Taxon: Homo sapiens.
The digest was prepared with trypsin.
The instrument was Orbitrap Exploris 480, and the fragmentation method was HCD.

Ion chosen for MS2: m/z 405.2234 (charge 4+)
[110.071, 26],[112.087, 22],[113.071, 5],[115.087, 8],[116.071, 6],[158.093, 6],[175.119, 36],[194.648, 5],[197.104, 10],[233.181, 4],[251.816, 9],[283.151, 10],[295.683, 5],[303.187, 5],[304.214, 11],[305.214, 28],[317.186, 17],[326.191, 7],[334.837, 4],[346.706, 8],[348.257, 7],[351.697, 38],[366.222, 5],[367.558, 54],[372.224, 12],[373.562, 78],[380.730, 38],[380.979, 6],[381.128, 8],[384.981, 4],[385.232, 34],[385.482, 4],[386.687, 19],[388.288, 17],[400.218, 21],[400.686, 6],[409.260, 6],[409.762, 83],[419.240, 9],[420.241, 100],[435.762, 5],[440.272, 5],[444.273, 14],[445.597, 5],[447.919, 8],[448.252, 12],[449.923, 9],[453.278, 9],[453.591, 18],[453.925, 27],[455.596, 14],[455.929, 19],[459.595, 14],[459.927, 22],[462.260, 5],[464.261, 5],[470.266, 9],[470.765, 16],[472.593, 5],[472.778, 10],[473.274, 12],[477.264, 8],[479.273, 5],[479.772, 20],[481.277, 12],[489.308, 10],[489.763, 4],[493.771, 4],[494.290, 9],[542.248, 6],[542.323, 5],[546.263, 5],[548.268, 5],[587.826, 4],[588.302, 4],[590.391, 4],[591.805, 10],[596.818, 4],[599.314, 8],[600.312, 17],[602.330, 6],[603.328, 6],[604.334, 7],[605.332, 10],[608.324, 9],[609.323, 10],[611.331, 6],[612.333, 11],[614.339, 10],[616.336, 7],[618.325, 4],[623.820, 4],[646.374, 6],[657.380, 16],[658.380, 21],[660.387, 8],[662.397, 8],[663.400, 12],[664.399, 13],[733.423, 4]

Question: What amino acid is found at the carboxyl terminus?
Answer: R = arginine.

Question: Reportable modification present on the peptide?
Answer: Yes. Modification list: a TMTpro tag on the N-terminus, phosphorylation on S4 and a TMTpro tag on K7.

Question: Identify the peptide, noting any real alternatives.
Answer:
1. [TMTpro]-DGRS[Phospho]PNK[TMTpro]R [0.98]

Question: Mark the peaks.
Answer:
420.241,b1
409.762,y4²⁺
351.697,b4-H3PO4²⁺
380.730,parent-H3PO4⁴⁺
175.119,y1
305.214,tag ion
112.087,imm. R-NH3
400.218,y7³⁺
317.186,b3²⁺
444.273,y5-H3PO4²⁺
304.214,y2²⁺
381.128,int(GRS[Phospho])
477.264,b2
616.336,b3-NH3
400.686,b4²⁺
380.979,parent-H3PO4⁴⁺ M+1
158.093,y1-NH3
590.391,y2-NH3

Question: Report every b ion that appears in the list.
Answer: b1, b2, b3 and b4.

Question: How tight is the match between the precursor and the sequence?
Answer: The error is 0.0 ppm, given a calculated m/z of 405.2234.

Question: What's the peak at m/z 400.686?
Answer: m/z 400.686 is assigned as b4²⁺, that is, the first 4 residues (DGRS), charge 2+.

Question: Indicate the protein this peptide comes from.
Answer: Protein capicua homolog (CIC, Q96RK0), residues 1097 to 1104.